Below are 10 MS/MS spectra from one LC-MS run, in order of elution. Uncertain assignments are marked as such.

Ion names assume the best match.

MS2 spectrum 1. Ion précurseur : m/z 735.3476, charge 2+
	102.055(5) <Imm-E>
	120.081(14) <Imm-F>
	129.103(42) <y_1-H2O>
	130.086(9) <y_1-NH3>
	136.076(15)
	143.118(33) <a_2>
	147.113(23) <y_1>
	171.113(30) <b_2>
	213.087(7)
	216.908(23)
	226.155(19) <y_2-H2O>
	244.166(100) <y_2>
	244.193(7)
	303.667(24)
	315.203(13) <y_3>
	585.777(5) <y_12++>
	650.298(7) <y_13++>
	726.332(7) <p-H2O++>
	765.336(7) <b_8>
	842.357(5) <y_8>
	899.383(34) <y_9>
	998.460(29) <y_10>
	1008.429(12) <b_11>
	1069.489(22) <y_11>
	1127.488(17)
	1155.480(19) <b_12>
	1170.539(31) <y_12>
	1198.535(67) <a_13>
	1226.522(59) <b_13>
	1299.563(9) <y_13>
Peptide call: GLETAVGDEGGFAPK plus a sodium ion in place of a proton (+21.982 Da), site not determined
Confidence: probable

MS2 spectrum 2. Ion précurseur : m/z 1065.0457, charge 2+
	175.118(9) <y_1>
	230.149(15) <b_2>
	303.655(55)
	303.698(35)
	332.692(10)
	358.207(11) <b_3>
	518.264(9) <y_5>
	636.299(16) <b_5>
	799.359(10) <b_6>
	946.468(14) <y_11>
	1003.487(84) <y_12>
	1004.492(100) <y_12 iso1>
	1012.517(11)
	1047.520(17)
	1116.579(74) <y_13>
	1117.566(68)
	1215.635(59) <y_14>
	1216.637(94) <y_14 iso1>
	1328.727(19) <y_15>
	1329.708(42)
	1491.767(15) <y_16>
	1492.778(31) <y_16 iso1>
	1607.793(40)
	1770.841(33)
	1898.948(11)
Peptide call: TKQYDYIVIGGGSGGIASANR isolated at M+2
Confidence: secure
Monoisotopic mass: 2126.0756 Da
Intensity explained: 64%

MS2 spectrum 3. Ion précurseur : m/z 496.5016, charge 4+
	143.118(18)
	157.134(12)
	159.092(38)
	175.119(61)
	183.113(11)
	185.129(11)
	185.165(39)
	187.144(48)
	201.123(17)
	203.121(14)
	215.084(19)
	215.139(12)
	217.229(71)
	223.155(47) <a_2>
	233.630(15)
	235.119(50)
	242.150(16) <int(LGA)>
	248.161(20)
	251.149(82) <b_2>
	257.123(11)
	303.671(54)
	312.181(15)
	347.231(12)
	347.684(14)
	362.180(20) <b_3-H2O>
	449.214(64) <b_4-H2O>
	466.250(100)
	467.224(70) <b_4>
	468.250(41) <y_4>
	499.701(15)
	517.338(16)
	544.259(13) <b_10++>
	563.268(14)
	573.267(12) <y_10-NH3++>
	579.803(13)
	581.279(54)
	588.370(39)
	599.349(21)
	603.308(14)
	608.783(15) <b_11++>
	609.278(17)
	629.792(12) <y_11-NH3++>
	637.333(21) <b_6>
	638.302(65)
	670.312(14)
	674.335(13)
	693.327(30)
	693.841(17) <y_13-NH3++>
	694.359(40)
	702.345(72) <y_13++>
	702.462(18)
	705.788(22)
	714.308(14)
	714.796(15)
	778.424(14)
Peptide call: HLESLGAIVEEVSLPHSK plus a calcium ion in place of two protons (+37.947 Da), site not determined
Confidence: uncertain

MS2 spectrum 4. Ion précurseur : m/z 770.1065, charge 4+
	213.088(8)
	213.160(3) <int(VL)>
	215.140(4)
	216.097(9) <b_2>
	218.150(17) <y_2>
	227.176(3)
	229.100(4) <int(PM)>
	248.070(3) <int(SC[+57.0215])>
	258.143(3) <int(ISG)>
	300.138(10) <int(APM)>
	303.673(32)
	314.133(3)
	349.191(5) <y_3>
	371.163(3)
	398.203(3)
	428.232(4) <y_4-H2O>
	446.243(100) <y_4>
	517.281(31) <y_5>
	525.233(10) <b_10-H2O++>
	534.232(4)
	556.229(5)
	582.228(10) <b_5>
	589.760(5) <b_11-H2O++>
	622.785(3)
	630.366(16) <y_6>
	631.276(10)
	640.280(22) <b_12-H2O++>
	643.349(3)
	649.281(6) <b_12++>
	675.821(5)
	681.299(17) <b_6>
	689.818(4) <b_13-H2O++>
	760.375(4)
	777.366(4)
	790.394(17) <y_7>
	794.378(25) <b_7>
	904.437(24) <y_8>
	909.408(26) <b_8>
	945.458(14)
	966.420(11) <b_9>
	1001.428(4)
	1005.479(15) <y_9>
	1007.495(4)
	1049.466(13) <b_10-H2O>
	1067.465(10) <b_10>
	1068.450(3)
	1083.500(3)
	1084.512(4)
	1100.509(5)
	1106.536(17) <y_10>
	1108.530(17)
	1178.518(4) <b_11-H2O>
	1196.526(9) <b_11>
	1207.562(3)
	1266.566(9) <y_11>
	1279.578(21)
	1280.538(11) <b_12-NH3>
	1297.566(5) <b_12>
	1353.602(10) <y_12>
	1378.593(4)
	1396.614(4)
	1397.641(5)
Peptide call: NTNHDVLDGTETVISGASC[+57.0215]TTNC[+57.0215]LAPMAK
Confidence: secure
Monoisotopic mass: 3076.3900 Da
Error: +2.2 ppm
Intensity explained: 72%
Termini: one end was not made by the enzyme

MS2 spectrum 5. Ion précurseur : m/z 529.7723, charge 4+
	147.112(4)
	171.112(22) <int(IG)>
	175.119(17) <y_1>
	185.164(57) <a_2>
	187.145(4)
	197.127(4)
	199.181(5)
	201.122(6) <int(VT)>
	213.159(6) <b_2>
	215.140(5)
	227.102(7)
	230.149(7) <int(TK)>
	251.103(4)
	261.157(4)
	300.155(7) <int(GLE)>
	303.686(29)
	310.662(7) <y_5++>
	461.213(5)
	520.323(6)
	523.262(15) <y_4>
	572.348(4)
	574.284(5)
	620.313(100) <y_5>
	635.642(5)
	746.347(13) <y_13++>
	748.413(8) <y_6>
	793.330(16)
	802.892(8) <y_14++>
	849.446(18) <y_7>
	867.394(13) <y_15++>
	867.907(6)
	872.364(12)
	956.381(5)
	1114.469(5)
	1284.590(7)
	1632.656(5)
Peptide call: VIGLEIGADDYVTKPFSNR, carrying a sodium ion in place of a proton (+21.982 Da) at an undetermined site
Confidence: probable

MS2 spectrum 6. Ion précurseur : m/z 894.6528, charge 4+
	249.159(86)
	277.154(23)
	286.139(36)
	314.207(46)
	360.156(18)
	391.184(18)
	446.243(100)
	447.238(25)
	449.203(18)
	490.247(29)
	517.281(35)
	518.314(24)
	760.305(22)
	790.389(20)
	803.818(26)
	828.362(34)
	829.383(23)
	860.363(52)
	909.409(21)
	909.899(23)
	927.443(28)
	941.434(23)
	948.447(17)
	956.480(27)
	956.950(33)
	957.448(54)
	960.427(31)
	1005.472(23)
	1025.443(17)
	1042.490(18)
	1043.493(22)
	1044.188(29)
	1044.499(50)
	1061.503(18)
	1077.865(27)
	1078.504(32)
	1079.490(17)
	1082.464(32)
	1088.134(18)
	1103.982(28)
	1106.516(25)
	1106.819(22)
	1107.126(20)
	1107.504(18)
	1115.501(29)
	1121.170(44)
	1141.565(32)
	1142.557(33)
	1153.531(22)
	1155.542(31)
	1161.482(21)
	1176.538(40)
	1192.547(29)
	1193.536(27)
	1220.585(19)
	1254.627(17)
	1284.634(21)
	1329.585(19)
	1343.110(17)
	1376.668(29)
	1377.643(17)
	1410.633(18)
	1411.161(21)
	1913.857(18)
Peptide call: unidentified

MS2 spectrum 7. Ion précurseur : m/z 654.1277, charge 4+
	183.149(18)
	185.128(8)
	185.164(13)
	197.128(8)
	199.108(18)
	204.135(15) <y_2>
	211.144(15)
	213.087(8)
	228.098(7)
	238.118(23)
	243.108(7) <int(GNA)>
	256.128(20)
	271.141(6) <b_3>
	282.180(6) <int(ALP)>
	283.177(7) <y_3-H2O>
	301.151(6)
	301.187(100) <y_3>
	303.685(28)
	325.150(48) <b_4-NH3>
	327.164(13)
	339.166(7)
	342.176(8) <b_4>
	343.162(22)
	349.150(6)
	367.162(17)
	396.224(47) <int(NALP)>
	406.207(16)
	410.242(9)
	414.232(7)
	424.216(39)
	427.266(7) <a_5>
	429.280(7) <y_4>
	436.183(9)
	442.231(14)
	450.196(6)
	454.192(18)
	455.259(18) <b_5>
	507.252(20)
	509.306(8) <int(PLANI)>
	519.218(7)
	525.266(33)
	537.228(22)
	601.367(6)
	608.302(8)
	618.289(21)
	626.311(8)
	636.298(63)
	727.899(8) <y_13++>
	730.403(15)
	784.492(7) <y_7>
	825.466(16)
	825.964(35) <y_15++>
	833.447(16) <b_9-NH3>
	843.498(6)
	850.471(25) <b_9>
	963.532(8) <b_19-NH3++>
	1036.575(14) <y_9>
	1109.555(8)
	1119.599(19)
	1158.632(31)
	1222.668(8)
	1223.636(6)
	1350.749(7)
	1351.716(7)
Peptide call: VGNALPLANIPVGTFIHN[+0.9840]IELKPGK
Confidence: probable
Monoisotopic mass: 2612.4690 Da
Error: +4.8 ppm
Intensity explained: 37%

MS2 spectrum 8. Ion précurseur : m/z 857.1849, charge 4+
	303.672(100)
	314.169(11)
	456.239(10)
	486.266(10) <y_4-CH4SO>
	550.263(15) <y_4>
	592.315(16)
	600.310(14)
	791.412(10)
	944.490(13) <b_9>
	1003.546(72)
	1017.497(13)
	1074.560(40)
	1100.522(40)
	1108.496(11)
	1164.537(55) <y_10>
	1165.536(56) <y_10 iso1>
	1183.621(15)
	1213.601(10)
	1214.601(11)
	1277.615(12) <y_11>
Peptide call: IVSQTTSNLTTAAQYAAIEALIGNQDTVEVM[+15.9949]R isolated at M+1
Confidence: uncertain

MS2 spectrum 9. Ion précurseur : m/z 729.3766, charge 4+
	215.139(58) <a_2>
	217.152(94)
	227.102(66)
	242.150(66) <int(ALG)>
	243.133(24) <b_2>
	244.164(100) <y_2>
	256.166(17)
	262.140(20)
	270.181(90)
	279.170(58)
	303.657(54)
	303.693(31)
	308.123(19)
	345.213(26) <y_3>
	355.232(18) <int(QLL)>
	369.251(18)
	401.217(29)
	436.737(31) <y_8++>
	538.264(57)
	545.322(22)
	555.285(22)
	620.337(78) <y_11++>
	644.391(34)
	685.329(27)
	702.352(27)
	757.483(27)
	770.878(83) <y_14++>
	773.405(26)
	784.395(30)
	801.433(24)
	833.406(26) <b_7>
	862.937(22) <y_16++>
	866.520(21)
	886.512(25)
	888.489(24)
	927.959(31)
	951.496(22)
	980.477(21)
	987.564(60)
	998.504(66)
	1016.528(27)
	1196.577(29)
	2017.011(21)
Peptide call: IEEAVYQLLEALGEDPNREGLLDTPK isolated at M+2
Confidence: probable
Monoisotopic mass: 2911.4815 Da
Intensity explained: 32%

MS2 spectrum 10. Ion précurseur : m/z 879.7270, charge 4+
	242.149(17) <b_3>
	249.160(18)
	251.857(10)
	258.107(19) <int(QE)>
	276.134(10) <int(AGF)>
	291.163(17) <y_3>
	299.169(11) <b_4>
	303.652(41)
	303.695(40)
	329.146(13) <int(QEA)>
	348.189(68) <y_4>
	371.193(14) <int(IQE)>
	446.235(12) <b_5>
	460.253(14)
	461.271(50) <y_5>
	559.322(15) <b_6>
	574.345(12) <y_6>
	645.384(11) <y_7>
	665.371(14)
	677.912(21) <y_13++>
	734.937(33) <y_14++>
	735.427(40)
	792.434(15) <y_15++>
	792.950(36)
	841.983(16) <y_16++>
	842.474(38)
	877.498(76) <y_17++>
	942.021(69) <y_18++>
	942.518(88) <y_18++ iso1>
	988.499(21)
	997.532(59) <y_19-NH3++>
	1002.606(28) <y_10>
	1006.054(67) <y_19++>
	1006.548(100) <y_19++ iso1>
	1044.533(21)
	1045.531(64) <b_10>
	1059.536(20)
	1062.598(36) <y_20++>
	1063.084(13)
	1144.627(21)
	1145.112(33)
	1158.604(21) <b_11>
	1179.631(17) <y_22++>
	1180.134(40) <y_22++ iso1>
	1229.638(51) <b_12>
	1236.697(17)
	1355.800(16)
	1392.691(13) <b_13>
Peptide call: AVAGFLLEN[+0.9840]EIAYIQEAVDNPVRPFIAILGGSK
Confidence: uncertain
Close rivals: AVAGFLLENEIAYIQ[+0.9840]EAVDNPVRPFIAILGGSK [outside chance]; AVAGFLLENEIAYIQEAVDNPVRPFIAILGGSK isolated at M+1 [outside chance]; AVAGFLLENEIAYIQEAVDN[+0.9840]PVRPFIAILGGSK [outside chance]

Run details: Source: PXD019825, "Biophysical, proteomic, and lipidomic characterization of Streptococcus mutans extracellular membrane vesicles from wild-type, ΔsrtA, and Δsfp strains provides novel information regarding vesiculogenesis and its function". Biological source: Streptococcus mutans serotype C. Recorded for this sample: material: cytoplasmic membrane; medium: Terleckyj defined medium; genotype: wild type. Proteins were digested with trypsin. The spectra were recorded on Q Exactive HF.